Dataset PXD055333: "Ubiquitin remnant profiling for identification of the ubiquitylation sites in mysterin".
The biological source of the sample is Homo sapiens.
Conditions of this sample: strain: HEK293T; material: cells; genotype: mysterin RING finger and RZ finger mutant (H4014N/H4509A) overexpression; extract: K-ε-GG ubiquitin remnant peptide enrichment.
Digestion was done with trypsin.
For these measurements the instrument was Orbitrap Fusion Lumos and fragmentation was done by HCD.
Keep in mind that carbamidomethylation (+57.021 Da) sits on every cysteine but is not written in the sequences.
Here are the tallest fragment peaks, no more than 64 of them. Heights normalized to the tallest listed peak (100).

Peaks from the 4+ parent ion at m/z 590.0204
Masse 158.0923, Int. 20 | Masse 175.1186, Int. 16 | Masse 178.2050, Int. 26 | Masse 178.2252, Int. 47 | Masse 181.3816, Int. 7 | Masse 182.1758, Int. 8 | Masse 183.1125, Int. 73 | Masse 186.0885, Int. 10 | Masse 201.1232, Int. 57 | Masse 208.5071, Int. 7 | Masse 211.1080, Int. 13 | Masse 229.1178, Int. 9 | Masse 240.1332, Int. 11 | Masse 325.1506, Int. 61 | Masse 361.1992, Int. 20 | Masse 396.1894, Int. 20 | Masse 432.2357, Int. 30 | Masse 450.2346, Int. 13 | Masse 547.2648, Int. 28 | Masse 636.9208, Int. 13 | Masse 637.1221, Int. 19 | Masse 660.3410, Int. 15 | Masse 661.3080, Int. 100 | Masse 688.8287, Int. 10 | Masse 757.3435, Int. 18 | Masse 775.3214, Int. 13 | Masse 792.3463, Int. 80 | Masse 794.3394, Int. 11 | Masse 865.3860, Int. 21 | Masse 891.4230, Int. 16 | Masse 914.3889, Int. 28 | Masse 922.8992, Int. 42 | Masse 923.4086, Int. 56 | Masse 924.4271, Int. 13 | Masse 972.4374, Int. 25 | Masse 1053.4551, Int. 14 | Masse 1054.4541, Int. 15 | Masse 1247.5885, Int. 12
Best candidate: EVNAVDSEHEK(gg)NVMNDAWR
ID confidence: 99%
Mods: a diglycine remnant of ubiquitin on K11; Elemental formula: C97H149N31O36S; Calculated monoisotopic mass: 2356.0502 Da; Precursor error: +1.0 ppm; Intensity explained: 71%; Protein: Insulin-degrading enzyme (IDE, P14735); Location: 182-200; Taxon: Homo sapiens
Ions assigned: y1 = 175.1186 | y2 = 361.1992 | y3 = 432.2357 | y4 = 547.2648 | y5 = 661.3080 | y6 = 792.3463 | y7 = 891.4230 | y9 = 1247.5885 | y10²⁺ = 688.8287 | y11²⁺ = 757.3435 | y13²⁺ = 865.3860 | y14²⁺ = 922.8992 | y15²⁺ = 972.4374 | b2 = 229.1178 | y1-NH3 = 158.0923 | y6-NH3 = 775.3214 | y14-NH3²⁺ = 914.3889 | b2-H2O = 211.1080 | b3-H2O = 325.1506 | b4-H2O = 396.1894 | a2 = 201.1232 | internal NA = 186.0885 | y14²⁺ iso1 = 923.4086